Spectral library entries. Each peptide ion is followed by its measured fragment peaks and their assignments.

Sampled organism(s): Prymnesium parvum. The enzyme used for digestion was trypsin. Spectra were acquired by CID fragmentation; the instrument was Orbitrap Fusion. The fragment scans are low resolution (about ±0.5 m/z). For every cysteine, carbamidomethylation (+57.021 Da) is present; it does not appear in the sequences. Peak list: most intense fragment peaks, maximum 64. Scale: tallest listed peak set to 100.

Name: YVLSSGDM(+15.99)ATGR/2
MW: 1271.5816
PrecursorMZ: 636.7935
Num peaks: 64
232.16 29 y2
235.07 34 a2
259.15 10
263.14 37 b2
294.18 8
297.06 8
305.12 8
322.18 100
333.22 18 y3
344.13 10
376.07 11 b3
376.52 9
404.15 7 y4
445.07 15
447.24 19
448.23 9
463.18 33 b4
490.56 9
504.12 8
505.25 8
505.74 34 y10^2
506.19 23
532.30 11 b5-H2O
533.14 8
533.74 9
550.14 8 b5
551.17 11 y5
578.29 18
579.15 15
588.17 8
591.56 8
593.24 13
598.31 10
598.64 8
602.21 8
607.11 8
615.18 9
615.88 9
619.21 97
620.22 20
627.02 7
627.81 57
628.26 68 precursor-H2O^2
628.71 9
642.22 9
656.59 7
708.43 8
709.42 9
722.46 8 b7
723.38 16 y7
724.46 10
810.28 34 y8
827.27 9
830.22 10
854.88 8
897.34 51 y9
898.20 9 y9 isotope
898.60 15
975.33 10
983.95 14
984.47 12
1010.44 44 y10
1011.42 15 y10 isotope
1041.50 9 b10
ID confidence: almost certain, 99%

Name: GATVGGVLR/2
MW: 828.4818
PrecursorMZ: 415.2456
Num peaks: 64
129.14 3 b2
142.24 3
147.18 4
173.12 25
175.16 6 y1
187.19 10
200.16 4
201.17 27
215.16 13
225.13 3
230.10 5 b3
233.18 3
242.15 6
261.12 4
288.24 6 y2
289.15 6
301.25 3
305.71 3
308.18 3
310.18 4
311.25 11 b4-H2O
312.22 4
314.22 2
329.24 16 b4
330.14 5
342.22 4
342.90 3
351.27 12 y7^2
351.77 3
358.11 3
359.13 3
368.06 4
383.26 4
386.22 6 b5
387.22 3
397.38 3
398.21 4
400.27 4
401.19 3
402.26 6
406.29 100 precursor-H2O^2
406.81 91
409.55 11
444.26 10 y4
445.40 3 y4 isotope
472.39 5
492.32 7
492.81 4
501.35 30 y5
502.36 14
517.30 4
524.28 5 b7-H2O
542.21 3
543.31 4
589.37 13
600.39 7 y6
615.38 20
616.37 21
630.43 59
631.17 2
655.37 3 b8
701.42 4 y7
716.44 4
717.42 6
ID confidence: almost certain, 99%